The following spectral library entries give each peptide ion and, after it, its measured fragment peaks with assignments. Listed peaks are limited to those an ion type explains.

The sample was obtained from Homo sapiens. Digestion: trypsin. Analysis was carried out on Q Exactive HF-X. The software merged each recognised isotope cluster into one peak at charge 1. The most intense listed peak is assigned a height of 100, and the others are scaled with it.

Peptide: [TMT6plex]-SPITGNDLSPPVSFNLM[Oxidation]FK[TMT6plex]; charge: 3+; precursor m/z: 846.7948
120.081/14 "F immonium"
157.097/5 "int SP-CO"
167.081/5 "int SP-H2O"
167.118/5 "int PP-CO"
169.133/13 "int PV-CO"
185.092/6 "int SP"
195.113/10 "int PP"
197.128/8 "int PV"
201.123/5 "int LS"
230.170/66 "tag ion"
284.160/6 "int PVS"
289.207/6 "a1"
294.181/25 "int PPV"
317.202/27 "b1"
376.275/54 "y1"
381.213/17 "int SPPV"
388.146/16 "int TGND"
499.343/10 "a3"
523.344/36 "y2"
527.339/52 "b3"
598.282/8 "int PITGND"
606.381/38 "y3-CH4SO"
628.387/21 "b4"
642.324/8 "int PPVSFN"
670.379/26 "y3"
685.406/11 "b5"
719.465/21 "y4-CH4SO"
783.463/9 "y4"
799.452/16 "b6"
833.508/18 "y5-CH4SO"
897.506/5 "y5"
914.478/100 "b7"
980.574/10 "y6-CH4SO"
1027.564/36 "b8"
1044.571/6 "y6"
1067.612/28 "y7-CH4SO"
1086.598/21 "a9"
1096.582/28 "b9-H2O"
1114.595/69 "b9"
1131.605/14 "y7"
1263.727/24 "y9-CH4SO"
1327.728/15 "y9"
1360.783/98 "y10-CH4SO"
1424.780/57 "y10"
ID confidence: 0.99